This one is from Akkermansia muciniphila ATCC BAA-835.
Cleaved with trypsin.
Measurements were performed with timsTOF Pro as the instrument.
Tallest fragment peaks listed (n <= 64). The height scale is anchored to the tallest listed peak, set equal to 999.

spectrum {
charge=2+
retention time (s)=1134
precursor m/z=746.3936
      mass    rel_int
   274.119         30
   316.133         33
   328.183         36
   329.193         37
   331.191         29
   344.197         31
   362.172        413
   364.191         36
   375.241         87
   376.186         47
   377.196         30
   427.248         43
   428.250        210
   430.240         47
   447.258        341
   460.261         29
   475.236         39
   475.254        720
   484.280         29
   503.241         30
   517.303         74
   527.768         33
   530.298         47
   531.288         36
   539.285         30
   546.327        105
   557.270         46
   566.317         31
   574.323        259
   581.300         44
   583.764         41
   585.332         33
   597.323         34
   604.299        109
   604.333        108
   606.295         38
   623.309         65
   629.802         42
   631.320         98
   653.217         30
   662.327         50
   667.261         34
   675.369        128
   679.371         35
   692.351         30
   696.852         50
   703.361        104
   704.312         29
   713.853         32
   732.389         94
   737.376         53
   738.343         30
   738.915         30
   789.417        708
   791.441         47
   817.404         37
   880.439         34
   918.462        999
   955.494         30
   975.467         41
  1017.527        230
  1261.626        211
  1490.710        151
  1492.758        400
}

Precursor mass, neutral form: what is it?
1490.773 Da, from (m/z − 1.00728) × 2.

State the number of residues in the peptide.
A total of 15 residues.

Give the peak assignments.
{"328.183": "int(DLV)", "329.193": "y7-H2O^2", "362.172": "b3", "375.241": "y3", "376.186": "int(FDL)", "447.258": "a4", "475.254": "b4", "517.303": "y5", "546.327": "a5", "574.323": "b5", "604.333": "y6", "675.369": "y7", "696.852": "y14^2", "703.361": "b6", "732.389": "y8", "737.376": "parent-H2O^2", "789.417": "y9", "817.404": "b8", "918.462": "y10", "975.467": "b10", "1017.527": "y11"}

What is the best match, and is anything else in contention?
  VFDLVEGGASAASLR - firm, 99%

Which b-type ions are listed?
b3, b4, b5, b6, b8 and b10.

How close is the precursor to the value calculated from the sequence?
Using the theoretical m/z of 746.3937, one obtains an error of -0.2 ppm.

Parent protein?
Thioredoxin family protein (Amuc_2067, B2UPA6), residues 123 to 137.